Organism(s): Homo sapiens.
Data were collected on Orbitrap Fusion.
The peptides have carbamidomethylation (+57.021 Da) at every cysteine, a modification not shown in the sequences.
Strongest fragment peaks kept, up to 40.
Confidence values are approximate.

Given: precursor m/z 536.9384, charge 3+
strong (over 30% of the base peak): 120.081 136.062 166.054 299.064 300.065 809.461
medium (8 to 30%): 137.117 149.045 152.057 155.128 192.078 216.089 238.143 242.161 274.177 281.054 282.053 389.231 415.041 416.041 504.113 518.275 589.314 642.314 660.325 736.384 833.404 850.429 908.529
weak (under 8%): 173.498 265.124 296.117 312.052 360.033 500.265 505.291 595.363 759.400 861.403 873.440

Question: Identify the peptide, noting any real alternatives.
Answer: K[Label:13C(6)15N(2)]HPDSSVNFAEFSK[Label:13C(6)15N(2)]
Match probability: 0.99
Other possibilities: -

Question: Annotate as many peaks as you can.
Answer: 155.128 y1 | 242.161 y2 | 389.231 y3 | 518.275 y4 | 589.314 y5 | 736.384 y6 | 850.429 y7 | 274.177 b2 | 660.325 b6 | 759.400 b7 | 873.440 b8 | 137.117 y1-H2O | 500.265 y4-H2O | 833.404 y7-NH3 | 642.314 b6-H2O | 120.081 imm(F)

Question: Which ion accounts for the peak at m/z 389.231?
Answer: The ion y3 accounts for m/z 389.231: the last 3 residues (FSK), charge 1+.

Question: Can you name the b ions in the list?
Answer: b2, b6, b7 and b8.

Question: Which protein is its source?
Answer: High mobility group protein B2 (HMGB2, P26583), residues 30 to 43.

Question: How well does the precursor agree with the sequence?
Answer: Referenced to the computed m/z of 536.9378, the error is +1.2 ppm.